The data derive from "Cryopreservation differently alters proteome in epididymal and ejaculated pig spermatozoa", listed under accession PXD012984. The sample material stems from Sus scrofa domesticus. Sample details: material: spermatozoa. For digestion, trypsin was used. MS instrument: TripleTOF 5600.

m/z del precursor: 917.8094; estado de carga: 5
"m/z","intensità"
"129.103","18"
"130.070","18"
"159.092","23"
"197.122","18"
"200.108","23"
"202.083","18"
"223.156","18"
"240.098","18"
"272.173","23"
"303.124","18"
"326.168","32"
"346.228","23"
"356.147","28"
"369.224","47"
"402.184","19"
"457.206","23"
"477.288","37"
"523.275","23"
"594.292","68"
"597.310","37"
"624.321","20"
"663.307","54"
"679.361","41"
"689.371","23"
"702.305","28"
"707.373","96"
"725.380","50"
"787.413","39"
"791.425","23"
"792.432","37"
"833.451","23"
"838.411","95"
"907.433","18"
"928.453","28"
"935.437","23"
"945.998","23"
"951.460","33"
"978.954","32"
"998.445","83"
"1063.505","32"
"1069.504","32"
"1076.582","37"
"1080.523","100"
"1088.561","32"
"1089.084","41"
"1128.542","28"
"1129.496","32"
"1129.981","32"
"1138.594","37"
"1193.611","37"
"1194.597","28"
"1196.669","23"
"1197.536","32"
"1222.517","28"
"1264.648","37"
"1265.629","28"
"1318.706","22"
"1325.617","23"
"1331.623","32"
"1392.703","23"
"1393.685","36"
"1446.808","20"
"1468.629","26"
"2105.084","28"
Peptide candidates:
1) HILDDIMC(+57.02)AQQVVSSQEGMNAWDSWSQHC(+57.02)SGHDLSEWLK: 90%
Modified residues: carbamidomethylation on C8 and carbamidomethylation on C29
Elemental formula: C195H290N56O65S4
Calculated mass: 4583.9991 Da
Precursor error: +2.5 ppm
Matched intensity: 33%
Bonds covered: 11 of 38
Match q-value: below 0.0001
Neutral mass: 4584.011 Da
Interpreted peaks:
ion	m/z
y1-H2O	129.10
imm W	159.09
a2	223.16
b3-H2O	346.23
b5	594.29
b11++	663.31
b6-H2O	689.37
b6	707.37
b7	838.41
y15++	935.44
y16++	978.95
b8	998.45
b9	1069.50
y18++	1129.50
b10	1197.54
b11	1325.62
y11	1331.62